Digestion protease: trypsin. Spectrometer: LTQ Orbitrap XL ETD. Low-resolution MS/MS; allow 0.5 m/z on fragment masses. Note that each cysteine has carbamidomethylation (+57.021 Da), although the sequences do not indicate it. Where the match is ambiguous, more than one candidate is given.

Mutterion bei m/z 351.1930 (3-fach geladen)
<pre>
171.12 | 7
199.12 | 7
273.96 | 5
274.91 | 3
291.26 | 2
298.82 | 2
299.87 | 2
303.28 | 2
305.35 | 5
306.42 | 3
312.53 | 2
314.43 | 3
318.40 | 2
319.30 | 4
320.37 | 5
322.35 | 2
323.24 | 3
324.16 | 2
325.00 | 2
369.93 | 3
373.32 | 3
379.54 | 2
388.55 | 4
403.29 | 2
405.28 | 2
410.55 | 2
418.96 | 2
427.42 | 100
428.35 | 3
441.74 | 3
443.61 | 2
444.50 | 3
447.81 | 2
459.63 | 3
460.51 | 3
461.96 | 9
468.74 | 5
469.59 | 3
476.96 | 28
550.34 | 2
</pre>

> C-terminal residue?
Arginine (R).

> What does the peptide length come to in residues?
9 residues long.

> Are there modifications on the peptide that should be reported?
No, nothing to report.

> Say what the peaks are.
403.29 y3 +NNR
427.42 y7++
476.96 y8++ +V
199.12 b2 +VV
171.12 a2

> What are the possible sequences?
* VVDVVHNNR [fairly confident, 90%]

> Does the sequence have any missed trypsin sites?
Count: 0.

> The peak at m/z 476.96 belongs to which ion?
m/z 476.96 corresponds to y8++, i.e. the last 8 residues (VDVVHNNR), charge 2+.

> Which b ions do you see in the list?
b2.

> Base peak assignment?
That peak, m/z 427.42, is y7++: the last 7 residues (DVVHNNR), charge 2+.